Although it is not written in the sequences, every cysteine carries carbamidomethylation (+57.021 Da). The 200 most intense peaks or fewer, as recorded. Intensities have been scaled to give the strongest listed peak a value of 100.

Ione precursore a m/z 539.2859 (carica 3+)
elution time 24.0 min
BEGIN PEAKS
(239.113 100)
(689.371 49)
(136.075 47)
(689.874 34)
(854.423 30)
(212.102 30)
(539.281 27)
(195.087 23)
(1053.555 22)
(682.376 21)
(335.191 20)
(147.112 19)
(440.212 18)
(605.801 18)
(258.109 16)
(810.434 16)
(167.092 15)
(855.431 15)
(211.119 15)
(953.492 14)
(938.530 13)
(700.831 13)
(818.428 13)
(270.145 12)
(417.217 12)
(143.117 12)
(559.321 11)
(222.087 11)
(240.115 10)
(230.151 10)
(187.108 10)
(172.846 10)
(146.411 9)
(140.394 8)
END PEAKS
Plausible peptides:
* THPNIDKQSFLSTK (very high)
Modifications: none
Theoretical neutral mass: 1614.8366 Da
Explained intensity: 58%
Bonds covered: 7 of 13
From protein: Coatomer subunit delta (RET2, P43621)
Residues: 349-362
Measured neutral mass: 1614.836 Da
Stretches of unproven order: T1-H2, P3-I5, S9-L11, S12-T13
Assignments: 239.113 -> b2; 689.371 -> y12^2; 689.874 -> y12^2+i; 212.102 -> internal-PN; 539.281 -> prec^3; 1053.555 -> y9; 682.376 -> y6; 335.191 -> y3; 147.112 -> y1; 440.212 -> internal-PNID; 810.434 -> y7; 211.119 -> a2; 938.530 -> y8; 240.115 -> b2+i; 230.151 -> y2-H2O

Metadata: The material is from Saccharomyces cerevisiae. Sample details: method: Orbitrap Fusion Lumos, C-terminal FLAG tag dataset. Proteolysis was carried out with trypsin.